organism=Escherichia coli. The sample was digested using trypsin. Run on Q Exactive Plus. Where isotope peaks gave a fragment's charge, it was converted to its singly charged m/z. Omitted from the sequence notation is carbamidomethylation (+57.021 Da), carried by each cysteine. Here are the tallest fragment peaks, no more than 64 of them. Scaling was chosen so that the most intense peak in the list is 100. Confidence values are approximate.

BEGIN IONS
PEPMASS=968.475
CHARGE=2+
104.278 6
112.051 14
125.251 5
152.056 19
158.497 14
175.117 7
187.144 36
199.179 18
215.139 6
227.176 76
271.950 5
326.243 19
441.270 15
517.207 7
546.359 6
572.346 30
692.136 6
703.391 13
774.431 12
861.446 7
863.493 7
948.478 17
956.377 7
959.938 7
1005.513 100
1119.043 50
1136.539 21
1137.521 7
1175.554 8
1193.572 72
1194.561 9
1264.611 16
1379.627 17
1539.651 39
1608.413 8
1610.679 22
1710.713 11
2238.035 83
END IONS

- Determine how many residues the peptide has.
  The peptide has 20 residues.

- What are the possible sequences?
  - IIVACDAGMGSSAMGAGVLR, probability 99%

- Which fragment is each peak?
  y1 at 175.117 | a2 at 199.179 | b2 at 227.176 | b3 at 326.243 | y6 at 572.346 | y7 at 703.391 | y8 at 774.431 | y9 at 861.446 | y10 at 948.478 | precursor-NH3++ at 959.938 | y11 at 1005.513 | y12 at 1136.539 | y13-H2O at 1175.554 | y13 at 1193.572 | y14 at 1264.611 | y15 at 1379.627 | y16 at 1539.651 | y17 at 1610.679

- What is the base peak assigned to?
  m/z 1005.513 is assigned as y11, that is, the last 11 residues (GSSAMGAGVLR), charge 1+.

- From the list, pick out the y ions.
  y1, y6, y7, y8, y9, y10, y11, y12, y13, y14, y15, y16 and y17.

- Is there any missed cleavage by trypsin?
  None present.

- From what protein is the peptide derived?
  PTS system mannitol-specific EIICBA component (mtlA, P00550), residues 380 to 399.